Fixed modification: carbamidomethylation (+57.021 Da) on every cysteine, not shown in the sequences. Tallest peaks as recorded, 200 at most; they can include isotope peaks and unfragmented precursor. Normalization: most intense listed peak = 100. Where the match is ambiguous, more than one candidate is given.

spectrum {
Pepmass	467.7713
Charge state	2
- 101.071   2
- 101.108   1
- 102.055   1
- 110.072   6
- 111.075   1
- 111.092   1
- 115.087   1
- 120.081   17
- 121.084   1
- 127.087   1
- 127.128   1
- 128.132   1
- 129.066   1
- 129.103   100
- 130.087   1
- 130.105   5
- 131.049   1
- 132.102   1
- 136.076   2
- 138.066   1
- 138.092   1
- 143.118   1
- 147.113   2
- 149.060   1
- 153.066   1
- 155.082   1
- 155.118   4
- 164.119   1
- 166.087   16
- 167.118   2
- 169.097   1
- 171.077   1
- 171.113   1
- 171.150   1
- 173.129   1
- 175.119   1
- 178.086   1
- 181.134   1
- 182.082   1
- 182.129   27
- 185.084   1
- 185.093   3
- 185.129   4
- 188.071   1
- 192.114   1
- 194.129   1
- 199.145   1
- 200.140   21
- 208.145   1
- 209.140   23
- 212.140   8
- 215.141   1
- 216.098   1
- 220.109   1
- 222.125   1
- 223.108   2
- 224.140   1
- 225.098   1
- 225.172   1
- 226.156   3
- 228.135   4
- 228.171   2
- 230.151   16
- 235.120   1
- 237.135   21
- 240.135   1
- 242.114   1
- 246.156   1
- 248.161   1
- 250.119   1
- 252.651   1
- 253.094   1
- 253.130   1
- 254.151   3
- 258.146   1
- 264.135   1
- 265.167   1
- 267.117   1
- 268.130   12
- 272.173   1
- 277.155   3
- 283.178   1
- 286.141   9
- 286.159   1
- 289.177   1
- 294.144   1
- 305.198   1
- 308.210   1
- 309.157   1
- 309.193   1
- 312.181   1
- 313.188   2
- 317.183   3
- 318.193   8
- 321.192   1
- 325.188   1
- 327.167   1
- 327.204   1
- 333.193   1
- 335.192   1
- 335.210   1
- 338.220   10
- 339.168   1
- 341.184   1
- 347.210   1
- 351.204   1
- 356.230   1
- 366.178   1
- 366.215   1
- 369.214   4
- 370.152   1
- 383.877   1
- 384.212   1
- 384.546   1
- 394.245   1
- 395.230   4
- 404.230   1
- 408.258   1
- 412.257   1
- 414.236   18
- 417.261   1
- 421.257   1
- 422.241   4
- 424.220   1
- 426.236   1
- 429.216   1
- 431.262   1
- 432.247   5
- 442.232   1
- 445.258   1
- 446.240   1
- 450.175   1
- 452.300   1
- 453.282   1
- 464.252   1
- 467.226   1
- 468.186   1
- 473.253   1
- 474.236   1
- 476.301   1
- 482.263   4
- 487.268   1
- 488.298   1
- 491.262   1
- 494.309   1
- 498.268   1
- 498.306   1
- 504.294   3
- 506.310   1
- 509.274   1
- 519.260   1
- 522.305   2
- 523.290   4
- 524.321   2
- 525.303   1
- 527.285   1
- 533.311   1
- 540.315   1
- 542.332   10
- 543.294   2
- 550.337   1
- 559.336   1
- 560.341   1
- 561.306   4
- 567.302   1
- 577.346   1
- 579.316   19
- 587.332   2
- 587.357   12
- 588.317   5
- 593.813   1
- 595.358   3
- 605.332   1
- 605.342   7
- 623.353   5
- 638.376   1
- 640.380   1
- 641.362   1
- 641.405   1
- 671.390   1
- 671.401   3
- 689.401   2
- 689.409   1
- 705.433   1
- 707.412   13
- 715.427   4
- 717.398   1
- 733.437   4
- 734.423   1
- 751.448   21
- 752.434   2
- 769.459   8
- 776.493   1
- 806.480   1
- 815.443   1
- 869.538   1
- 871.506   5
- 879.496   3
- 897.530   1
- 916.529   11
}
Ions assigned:
m/z 751.448: b7-H2O
m/z 200.140: a2
m/z 579.316: y5
m/z 414.236: int KPST
m/z 120.081: F immonium
m/z 166.087: y1
m/z 707.412: y6
m/z 268.130: int PST-H2O
m/z 338.220: b3-H2O
m/z 286.141: int PST
m/z 769.459: b7
m/z 623.353: b6-H2O
m/z 395.230: y3
m/z 228.135: b2
m/z 482.263: y4
m/z 523.290: b5-NH3
m/z 561.306: y5-H2O
m/z 317.183: int STK
m/z 277.155: y2-NH3
m/z 101.071: a1
m/z 689.401: y6-H2O
m/z 752.434: b7-NH3
m/z 522.305: b5-H2O
m/z 313.188: int KPS
m/z 464.252: y4-H2O
m/z 641.362: b6
m/z 101.108: K immonium
m/z 121.084: F immonium 13C
m/z 806.480: y7
m/z 356.230: b3
m/z 540.315: b5
m/z 312.181: b6-H2O^2+
m/z 412.257: int VKPS
m/z 453.282: b4
Proposed peptide: QVKPSTKF (99%)
Calculated monoisotopic mass: 933.5284 Da; Mass error: -0.3 ppm; Explained intensity: 34%; Cleavages seen: 7 of 7; From protein: Malate dehydrogenase, mitochondrial (mdh-2, O02640); Location: 215-222; Taxon: Caenorhabditis elegans; Precursor neutral mass: 933.528 Da; Termini: one end was not made by the enzyme; Stretches of unproven order: none

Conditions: The material is from Caenorhabditis elegans. The protease here was chymotrypsin.